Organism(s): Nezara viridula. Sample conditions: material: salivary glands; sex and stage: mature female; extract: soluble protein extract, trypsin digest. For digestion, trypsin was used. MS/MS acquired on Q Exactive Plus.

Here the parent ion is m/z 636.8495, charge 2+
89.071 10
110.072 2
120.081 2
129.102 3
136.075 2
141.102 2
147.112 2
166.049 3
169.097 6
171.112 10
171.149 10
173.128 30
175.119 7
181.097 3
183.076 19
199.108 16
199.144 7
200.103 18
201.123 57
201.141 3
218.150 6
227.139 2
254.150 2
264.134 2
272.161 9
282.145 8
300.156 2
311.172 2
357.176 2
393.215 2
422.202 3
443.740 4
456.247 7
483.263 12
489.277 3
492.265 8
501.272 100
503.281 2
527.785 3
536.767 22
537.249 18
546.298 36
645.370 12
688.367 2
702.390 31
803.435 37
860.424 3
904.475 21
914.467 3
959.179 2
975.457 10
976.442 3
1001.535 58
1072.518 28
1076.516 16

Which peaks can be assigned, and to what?
141.102 → AP-CO internal
169.097 → AP internal
171.112 → VA internal
173.128 → a2
175.119 → y1
181.097 → PT-H2O internal
199.108 → PT internal
201.123 → b2
254.150 → b3-H2O
272.161 → b3
282.145 → PTT-H2O internal
300.156 → PTT internal
357.176 → PTTG internal
393.215 → y9-H2O++
443.740 → y10-H2O++
456.247 → PTTGV internal
489.277 → y5
492.265 → y11-H2O++
501.272 → y11++
527.785 → y12-H2O++
546.298 → y6
645.370 → y7
702.390 → y8
803.435 → y9
904.475 → y10
1001.535 → y11

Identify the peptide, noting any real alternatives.
SLAPTTGVGGSVAR
Confidence: 99%

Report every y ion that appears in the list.
y1, y5, y6, y7, y8, y9, y10 and y11.

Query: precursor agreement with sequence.
A theoretical m/z of 636.8490 puts the error at +0.9 ppm.

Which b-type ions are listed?
b2 and b3.